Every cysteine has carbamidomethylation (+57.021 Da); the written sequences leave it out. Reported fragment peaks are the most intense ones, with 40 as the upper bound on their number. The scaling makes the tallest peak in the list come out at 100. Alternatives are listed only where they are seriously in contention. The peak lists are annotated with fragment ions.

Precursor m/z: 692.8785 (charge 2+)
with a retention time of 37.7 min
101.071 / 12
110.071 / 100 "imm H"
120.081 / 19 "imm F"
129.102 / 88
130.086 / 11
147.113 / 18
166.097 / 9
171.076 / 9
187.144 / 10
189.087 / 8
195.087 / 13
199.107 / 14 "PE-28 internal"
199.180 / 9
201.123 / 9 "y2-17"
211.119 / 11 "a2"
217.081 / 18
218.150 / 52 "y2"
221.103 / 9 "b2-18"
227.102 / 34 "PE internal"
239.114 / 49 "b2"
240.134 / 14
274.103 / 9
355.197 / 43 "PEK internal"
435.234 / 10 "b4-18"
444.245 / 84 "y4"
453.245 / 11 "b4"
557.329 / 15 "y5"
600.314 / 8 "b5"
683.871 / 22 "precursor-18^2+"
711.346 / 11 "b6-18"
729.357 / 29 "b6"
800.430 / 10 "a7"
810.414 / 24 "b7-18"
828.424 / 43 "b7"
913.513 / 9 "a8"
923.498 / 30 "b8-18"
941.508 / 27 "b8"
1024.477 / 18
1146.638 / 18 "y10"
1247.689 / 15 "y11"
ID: HTTIFEVLPEKA - 0.99
Modifications: none
Chemical formula: C64H101N15O19
Matched intensity: 74%
Bonds covered: 8 of 11
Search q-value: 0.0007
Observed mass: 1383.742 Da
Peptide ends: one end was not made by the enzyme
Order taken from the database: T3-I4, P9-E10, K11-A12

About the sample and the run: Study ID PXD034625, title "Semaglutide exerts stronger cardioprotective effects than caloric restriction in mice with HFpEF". The sample under study is from Mus musculus. Proteins from plasma digested with trypsin, peptides fractionated offline (Dionex Ultimate 3000), separated by Easy-nLC 1200 and measured on Orbitrap Exploris 480 or Q Exactive HF; DDA library runs, DIA for samples. Sample details: material: blood plasma. Digestion enzyme: trypsin. Which fragmentation method? HCD.